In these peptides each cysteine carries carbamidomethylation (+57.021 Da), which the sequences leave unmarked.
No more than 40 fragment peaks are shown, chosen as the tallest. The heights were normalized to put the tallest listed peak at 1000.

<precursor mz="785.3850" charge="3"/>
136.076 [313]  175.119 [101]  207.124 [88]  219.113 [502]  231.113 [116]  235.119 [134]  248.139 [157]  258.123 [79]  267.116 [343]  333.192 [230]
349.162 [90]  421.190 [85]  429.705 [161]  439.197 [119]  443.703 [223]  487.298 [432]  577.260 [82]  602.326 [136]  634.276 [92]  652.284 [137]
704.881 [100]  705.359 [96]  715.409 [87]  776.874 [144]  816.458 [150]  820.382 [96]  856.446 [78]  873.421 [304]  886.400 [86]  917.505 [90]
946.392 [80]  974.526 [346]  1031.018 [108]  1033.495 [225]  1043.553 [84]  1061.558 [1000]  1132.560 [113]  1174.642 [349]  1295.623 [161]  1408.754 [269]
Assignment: YMPNHAMTPHISGTTIDAQLR (0.99)
Modified residues: none
Elemental formula: C101H160N30O31S2
Calculated monoisotopic mass: 2353.1307 Da
Mass error: +1.0 ppm
Bond coverage: 11 of 20
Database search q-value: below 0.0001
Measured neutral mass: 2353.133 Da
Order not fixed by the main ion series: Y1-H5, A6-T8, P9-H10, A18-L20
Matched peaks:
136.076: imm(Y)
175.119: y1
207.124: PH-CO internal
235.119: PH internal
267.116: a2
349.162: PNH internal
487.298: y4
602.326: y5
652.284: PNHAMT internal
704.881: y13++
715.409: y6
816.458: y7
856.446: y16++
917.505: y8
946.392: b8
974.526: y9
1043.553: y10-H2O
1061.558: y10
1174.642: y11
1408.754: y13
Probably co-isolated: QFYVNVDKEDWK (2+, m/z 785.88): y2 333.192, b3 439.197, y4 577.260, y5 705.359, y6 820.382, y8 1033.495, y9 1132.560, y10 1295.623

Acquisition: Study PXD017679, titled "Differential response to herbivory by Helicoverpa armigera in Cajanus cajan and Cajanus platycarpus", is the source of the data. The sample comes from Cajanus cajan. Conditions of this sample: material: leaf. The digesting enzyme was trypsin. Run on Q Exactive HF.